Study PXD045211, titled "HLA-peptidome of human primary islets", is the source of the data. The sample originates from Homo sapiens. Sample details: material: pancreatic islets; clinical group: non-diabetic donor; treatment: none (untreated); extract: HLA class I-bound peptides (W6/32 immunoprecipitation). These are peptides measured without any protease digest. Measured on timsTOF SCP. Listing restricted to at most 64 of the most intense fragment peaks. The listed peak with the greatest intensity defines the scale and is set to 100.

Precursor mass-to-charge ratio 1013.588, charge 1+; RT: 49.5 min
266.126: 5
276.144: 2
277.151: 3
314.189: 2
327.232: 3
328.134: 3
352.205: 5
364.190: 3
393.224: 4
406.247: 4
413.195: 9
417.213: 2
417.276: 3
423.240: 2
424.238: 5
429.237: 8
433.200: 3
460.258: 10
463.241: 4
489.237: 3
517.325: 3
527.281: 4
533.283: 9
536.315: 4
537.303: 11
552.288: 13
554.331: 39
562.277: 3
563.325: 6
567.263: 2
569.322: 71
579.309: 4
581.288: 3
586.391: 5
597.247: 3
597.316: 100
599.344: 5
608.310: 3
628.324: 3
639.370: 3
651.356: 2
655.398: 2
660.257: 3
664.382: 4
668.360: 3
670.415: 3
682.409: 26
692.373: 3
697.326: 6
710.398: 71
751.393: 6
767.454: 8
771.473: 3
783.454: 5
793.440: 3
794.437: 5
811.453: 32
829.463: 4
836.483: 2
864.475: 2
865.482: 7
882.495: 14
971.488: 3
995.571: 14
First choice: ALFQHITAL (99%)
PTMs: none | Formula: C48H76N12O12 | Theoretical neutral mass: 1012.5706 Da | Bond coverage: 7 of 8 | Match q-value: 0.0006 | Protein match: JNK1/MAPK8-associated membrane protein (JKAMP, Q9P055) | Organism: Homo sapiens | Neutral mass: 1012.581 Da
Identified fragments:
- QH internal, 266.13
- HIT internal, 352.21
- FQH internal, 413.20
- y4, 417.28
- HITA internal, 423.24
- b4, 460.26
- y5-H2O, 536.32
- y5, 554.33
- a5, 569.32
- b5-H2O, 579.31
- b5, 597.32
- y6-H2O, 664.38
- y6, 682.41
- b6-H2O, 692.37
- b6, 710.40
- a7, 783.45
- b7-H2O, 793.44
- b7-NH3, 794.44
- b7, 811.45
- y7, 829.46
- b8-H2O, 864.48
- b8-NH3, 865.48
- b8, 882.50
- precursor-H2O, 995.57